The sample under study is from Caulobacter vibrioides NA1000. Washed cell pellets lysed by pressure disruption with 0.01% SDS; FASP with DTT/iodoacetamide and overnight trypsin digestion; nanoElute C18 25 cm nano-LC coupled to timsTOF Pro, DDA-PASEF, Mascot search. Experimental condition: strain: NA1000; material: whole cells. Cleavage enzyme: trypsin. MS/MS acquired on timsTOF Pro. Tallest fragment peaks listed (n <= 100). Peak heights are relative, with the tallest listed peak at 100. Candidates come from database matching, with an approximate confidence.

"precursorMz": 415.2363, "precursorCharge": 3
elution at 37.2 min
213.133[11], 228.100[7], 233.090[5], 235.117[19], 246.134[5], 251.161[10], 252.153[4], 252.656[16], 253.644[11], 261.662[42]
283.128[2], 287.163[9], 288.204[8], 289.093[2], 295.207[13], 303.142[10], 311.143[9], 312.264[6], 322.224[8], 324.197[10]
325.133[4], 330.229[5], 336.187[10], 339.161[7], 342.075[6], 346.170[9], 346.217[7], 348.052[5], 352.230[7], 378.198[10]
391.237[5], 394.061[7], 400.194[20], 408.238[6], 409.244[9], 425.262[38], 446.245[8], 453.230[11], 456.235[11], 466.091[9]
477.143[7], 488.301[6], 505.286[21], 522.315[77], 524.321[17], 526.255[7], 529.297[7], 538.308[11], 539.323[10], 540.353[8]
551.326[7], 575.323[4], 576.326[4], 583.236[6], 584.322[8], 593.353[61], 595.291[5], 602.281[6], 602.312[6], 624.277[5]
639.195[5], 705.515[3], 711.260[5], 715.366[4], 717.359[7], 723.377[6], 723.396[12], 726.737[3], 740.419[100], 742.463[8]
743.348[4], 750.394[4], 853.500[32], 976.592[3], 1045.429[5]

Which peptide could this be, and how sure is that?
YNLIFAPHIR [confident, 99%]

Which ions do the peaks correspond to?
740.419 y6
522.315 y4
593.353 y5
261.662 y4(2+)
425.262 y3
853.500 y7
505.286 y4-17
723.396 y6-17
213.133 y3(2+)
288.204 y2
408.238 y3-17
576.326 y5-17

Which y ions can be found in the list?
y2, y3, y4, y5, y6 and y7.

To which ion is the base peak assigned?
The signal at m/z 740.419 corresponds to y6, namely the last 6 residues (FAPHIR), charge 1+.

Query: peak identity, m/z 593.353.
You are looking at y5 at m/z 593.353, which corresponds to the last 5 residues (APHIR), charge 1+.